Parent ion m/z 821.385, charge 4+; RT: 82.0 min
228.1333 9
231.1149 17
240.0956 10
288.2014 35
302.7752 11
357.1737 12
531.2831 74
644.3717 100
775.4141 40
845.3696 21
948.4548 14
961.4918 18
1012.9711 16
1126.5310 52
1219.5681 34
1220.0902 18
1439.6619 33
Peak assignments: 288.2014 = y2 +IR; 531.2831 = y4 +NE; 644.3717 = y5 +L; 775.4141 = y6 +M; 961.4918 = y7 +W; 1219.5681 = y9 +EE; 1439.6619 = y11 +GY; 948.4548 = y15++; 1012.9711 = y16++ +E; 1126.5310 = y19++ +GGL; 231.1149 = b2 +MV; 845.3696 = b8; 228.1333 = int IN; 357.1737 = int LNE
Best match: MVSDINNAWGGLEQAEKGYEEWMLNEIR
P(correct): 90%
Modifications: none | Molecular formula: C143H216N38O47S2 | Theoretical neutral mass: 3281.5121 Da | Share of listed intensity explained: 92% | Backbone bonds with an ion: 12 of 27 | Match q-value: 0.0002

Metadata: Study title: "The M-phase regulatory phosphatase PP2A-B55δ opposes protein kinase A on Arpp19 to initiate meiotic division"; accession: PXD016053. Source organism: Xenopus laevis. Digestion protease: trypsin. Measured on Q Exactive Plus.